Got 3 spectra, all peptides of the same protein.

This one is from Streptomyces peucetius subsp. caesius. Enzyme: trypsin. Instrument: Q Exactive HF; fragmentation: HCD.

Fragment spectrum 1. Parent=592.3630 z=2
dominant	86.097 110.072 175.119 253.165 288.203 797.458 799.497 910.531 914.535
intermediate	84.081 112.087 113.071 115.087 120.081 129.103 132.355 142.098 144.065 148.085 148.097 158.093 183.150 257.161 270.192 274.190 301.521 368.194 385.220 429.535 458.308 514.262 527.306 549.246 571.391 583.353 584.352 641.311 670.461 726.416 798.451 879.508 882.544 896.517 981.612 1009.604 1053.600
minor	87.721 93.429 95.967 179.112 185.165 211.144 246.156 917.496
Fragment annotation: 175.119 (y1+); 274.190 (y2+); 458.308 (y4+); 571.391 (y5+); 670.461 (y6+); 799.497 (y7+); 914.535 (y8+); 270.192 (b2+); 385.220 (b3+); 514.262 (b4+); 726.416 (b6+); 797.458 (b7+); 910.531 (b8+); 1009.604 (b9+); 158.093 (y1-NH3+); 257.161 (y2-NH3+); 896.517 (y8-H2O+); 1053.600 (y9-NH3+); 527.306 (y9-NH3++); 253.165 (b2-NH3+); 368.194 (b3-NH3+); 882.544 (a8+); 981.612 (a9+); 583.353 (prec-H2O++); 86.097 (imm. L/I); 112.087 (imm. R-NH3)
Match: IRDEVLALVR
Confidence in the match: near certain

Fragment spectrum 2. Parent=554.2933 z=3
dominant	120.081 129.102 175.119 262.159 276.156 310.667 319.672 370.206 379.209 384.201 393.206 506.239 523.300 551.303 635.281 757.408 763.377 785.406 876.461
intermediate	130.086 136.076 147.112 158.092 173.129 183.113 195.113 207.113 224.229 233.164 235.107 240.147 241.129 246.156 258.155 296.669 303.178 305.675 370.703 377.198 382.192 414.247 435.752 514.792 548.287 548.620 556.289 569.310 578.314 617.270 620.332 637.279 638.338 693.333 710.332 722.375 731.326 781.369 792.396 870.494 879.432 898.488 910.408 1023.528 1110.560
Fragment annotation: 175.119 (y1+); 246.156 (y2+); 377.198 (y3+); 506.239 (y4+); 635.281 (y5+); 763.377 (y6+); 382.192 (y6++); 876.461 (y7+); 1023.528 (y8+); 1110.560 (y9+); 258.155 (b2+); 414.247 (b4+); 551.303 (b5+); 276.156 (b5++); 638.338 (b6+); 319.672 (b6++); 785.406 (b7+); 393.206 (b7++); 898.488 (b8+); 578.314 (b10++); 158.092 (y1-NH3+); 617.270 (y5-H2O+); 240.147 (b2-H2O+); 241.129 (b2-NH3+); 620.332 (b6-H2O+); 310.667 (b6-H2O++); 384.201 (b7-H2O++); 569.310 (b10-H2O++); 757.408 (a7+); 870.494 (a8+); 548.287 (prec-H2O+++); 548.620 (prec-NH3+++); 207.113 (internal SF-CO); 235.107 (internal SF); 120.081 (imm. F)
Match: TRVGHSFIKEEMAR
Confidence in the match: near certain

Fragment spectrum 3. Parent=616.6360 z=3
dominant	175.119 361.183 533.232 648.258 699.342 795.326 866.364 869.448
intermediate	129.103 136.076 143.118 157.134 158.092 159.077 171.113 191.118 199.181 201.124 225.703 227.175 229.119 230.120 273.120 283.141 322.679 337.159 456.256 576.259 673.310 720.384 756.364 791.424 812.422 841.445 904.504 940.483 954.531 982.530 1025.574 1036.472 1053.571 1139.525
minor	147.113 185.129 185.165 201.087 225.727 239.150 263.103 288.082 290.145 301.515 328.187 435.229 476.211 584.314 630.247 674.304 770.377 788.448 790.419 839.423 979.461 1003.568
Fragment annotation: 175.119 (y1+); 290.145 (y2+); 361.183 (y3+); 476.211 (y4+); 533.232 (y5+); 648.258 (y6+); 795.326 (y7+); 866.364 (y8+); 1036.472 (y10+); 456.256 (b4+); 584.314 (b6+); 699.342 (b7+); 812.422 (b8+); 869.448 (b9+); 435.229 (b9++); 982.530 (b10+); 1053.571 (b11+); 158.092 (y1-NH3+); 273.120 (y2-NH3+); 630.247 (y6-H2O+); 239.150 (b2-NH3+); 954.531 (a10+); 1025.574 (a11+); 143.118 (internal LG-CO); 157.134 (internal LA-CO); 171.113 (internal LG); 185.129 (internal LA); 201.087 (internal AE); 201.124 (internal DL-CO); 229.119 (internal DL); 263.103 (internal FD); 288.082 (internal DGD)
Match: VRAEGADLGLAFDGDADR
Confidence in the match: near certain

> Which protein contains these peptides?
Phosphomannomutase/phosphoglucomutase (OGH68_13780, A0ABY6I626).

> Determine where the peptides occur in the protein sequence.
VRAEGADLGLAFDGDADR (231-248), TRVGHSFIKEEMAR (305-318), IRDEVLALVR (443-452).

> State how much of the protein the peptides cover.
Of the 453 residues in the protein, the peptides cover 42, or 9%.